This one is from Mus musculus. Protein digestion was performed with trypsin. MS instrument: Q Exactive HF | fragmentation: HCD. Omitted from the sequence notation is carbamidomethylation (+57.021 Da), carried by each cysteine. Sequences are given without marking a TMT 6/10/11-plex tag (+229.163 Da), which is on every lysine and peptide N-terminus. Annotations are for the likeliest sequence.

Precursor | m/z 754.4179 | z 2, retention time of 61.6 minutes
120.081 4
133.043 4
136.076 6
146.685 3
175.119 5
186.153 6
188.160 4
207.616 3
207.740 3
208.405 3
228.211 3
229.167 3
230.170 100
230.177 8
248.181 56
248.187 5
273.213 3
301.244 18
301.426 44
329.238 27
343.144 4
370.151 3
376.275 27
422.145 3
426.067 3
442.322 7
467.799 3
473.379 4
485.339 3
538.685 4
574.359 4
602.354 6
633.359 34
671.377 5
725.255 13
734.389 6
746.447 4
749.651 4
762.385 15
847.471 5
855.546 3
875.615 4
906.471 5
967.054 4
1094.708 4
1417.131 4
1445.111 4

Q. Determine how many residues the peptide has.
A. 8 residues long.

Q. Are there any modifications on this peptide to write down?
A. No modification to report.

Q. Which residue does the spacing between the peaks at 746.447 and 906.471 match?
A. Delta = 160.024; match: cysteine (C) with carbamidomethylation (residue mass 160.031).

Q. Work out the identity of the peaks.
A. 376.28 [y1 +K], 633.36 [y3 +PC], 746.45 [y4 +L], 906.47 [y5 +C], 329.24 [b1 +V], 442.32 [b2 +L], 602.35 [b3 +C], 762.39 [b4 +C], 301.24 [a1], 574.36 [a3], 734.39 [a4], 133.04 [immonium C(cam)], 230.17 [intact tag]

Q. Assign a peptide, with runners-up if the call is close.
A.
1. VLCCLPCK (prob. 99%)

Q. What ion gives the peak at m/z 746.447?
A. The ion observed at m/z 746.447 is y4. It represents the last 4 residues (LPCK), charge 1+.

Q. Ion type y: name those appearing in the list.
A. y1, y3, y4 and y5.

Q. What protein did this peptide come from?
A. Volume-regulated anion channel subunit LRRC8B (Lrrc8b, Q5DU41), residues 52 to 59.

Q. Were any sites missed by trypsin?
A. Zero missed sites.